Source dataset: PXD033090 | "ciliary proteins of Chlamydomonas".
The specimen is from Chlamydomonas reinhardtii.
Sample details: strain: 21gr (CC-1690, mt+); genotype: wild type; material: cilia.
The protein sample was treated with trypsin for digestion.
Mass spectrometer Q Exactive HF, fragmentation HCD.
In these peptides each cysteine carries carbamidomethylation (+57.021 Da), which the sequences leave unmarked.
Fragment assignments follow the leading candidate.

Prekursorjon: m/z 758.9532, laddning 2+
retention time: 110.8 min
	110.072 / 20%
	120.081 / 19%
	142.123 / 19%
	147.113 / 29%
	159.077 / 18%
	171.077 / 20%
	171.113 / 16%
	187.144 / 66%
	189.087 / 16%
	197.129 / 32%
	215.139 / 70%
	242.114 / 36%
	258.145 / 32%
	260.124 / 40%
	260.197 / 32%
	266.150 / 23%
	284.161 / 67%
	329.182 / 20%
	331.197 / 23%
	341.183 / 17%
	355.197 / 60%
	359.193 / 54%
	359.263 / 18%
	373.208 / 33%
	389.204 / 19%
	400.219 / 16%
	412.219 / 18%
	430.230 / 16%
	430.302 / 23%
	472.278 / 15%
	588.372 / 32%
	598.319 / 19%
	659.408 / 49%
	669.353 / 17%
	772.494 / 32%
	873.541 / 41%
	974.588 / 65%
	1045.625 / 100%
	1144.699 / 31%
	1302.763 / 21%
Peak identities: 147.113: y1, 260.197: y2, 359.263: y3, 430.302: y4, 588.372: y6, 659.408: y7, 772.494: y8, 873.541: y9, 974.588: y10, 1045.625: y11, 1144.699: y12, 1302.763: y14, 215.139: b2, 373.208: b4, 472.278: b5, 197.129: b2-H2O, 284.161: b3-H2O, 355.197: b4-H2O, 187.144: a2, 159.077: int. SA, 171.077: int. TS-H2O, 171.113: int. AV, 189.087: int. TS, 242.114: int. TSA-H2O, 258.145: int. SAV, 260.124: int. TSA, 329.182: int. SAVA, 359.193: int. TSAV
Likeliest peptide: ITSAVATTIASAAVIK
Chance of being right: 0.99
Not ruled out: none in contention
PTMs: none
Calculated mass: 1515.8872 Da
Precursor error: +3.1 ppm
Intensity explained: 83%
Cleavage: one end was not made by the enzyme
Order taken from the database: I1-T2, S3-A4, S11-A12